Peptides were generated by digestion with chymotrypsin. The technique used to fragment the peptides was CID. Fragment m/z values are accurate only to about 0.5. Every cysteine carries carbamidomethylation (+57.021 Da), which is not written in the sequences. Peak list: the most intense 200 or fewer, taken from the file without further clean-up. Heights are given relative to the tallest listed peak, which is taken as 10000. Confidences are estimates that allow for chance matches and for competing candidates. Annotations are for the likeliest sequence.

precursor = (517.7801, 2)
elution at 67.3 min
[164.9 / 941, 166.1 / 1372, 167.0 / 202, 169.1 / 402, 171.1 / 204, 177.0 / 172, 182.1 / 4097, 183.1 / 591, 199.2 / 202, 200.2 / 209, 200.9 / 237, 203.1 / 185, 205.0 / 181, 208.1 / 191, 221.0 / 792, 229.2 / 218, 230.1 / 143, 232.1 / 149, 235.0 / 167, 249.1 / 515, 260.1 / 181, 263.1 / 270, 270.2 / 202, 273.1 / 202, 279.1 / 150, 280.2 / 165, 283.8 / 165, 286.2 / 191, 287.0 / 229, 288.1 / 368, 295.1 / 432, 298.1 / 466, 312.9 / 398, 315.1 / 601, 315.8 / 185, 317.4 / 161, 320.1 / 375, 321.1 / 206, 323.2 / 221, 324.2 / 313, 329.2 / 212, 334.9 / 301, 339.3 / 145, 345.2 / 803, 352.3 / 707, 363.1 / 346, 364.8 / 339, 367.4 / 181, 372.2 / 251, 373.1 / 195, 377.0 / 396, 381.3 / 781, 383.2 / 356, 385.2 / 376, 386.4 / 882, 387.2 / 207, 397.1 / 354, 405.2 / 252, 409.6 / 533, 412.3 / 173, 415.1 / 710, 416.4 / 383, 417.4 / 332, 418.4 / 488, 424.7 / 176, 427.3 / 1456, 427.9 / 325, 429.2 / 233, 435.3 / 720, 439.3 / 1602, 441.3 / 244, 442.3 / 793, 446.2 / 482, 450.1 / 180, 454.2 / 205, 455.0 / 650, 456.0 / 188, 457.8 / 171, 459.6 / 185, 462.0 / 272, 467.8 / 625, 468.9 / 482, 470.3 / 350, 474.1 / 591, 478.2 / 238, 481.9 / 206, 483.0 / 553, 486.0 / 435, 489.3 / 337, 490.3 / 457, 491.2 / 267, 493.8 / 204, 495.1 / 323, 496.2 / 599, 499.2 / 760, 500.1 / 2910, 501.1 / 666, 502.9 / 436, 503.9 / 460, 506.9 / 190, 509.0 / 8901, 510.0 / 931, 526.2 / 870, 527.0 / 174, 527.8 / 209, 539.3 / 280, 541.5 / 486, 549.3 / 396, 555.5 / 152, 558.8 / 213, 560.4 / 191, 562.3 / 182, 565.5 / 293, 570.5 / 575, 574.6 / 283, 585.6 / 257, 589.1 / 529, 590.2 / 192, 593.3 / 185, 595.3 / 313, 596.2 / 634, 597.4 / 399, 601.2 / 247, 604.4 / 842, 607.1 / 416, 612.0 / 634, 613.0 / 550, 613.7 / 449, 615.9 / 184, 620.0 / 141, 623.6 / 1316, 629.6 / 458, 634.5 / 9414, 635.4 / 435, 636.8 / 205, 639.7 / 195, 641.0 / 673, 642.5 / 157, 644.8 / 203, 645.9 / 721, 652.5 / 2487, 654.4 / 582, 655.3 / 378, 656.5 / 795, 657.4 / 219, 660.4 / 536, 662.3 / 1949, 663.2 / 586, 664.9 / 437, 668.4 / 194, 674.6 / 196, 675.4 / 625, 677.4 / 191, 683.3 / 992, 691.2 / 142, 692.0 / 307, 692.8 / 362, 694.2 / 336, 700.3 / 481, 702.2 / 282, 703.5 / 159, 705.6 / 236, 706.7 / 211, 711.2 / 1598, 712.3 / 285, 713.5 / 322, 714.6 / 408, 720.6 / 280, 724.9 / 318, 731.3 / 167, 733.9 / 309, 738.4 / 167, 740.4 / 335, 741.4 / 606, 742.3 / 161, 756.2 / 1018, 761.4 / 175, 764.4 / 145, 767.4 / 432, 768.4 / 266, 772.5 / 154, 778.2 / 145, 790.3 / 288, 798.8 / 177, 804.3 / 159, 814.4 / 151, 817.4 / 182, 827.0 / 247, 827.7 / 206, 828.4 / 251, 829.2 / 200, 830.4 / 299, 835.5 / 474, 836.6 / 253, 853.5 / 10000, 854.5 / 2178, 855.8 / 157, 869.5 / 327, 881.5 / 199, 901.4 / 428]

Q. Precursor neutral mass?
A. The neutral mass is 1033.546 Da, from (m/z − 1.00728) × 2.

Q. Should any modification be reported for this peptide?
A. None.

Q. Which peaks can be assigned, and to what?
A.
m/z 182.1: y_1 +Y
m/z 295.1: y_2 +L
m/z 352.3: y_3 +G
m/z 439.3: y_4 +S
m/z 526.2: y_5 +S
m/z 767.4: y_7 +LQ
m/z 169.1: b_2 +PA
m/z 381.3: b_4 +VL
m/z 683.3: b_7 +QSS
m/z 740.4: b_8 +G
m/z 853.5: b_9 +L
m/z 835.5: b_9-H2O
m/z 509.0: precursor-H2O²⁺
m/z 768.4: y_7 M+1
m/z 836.6: b_9-H2O M+1
m/z 854.5: b_9 M+1

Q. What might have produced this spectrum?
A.
1) PAVLQSSGLY (0.99)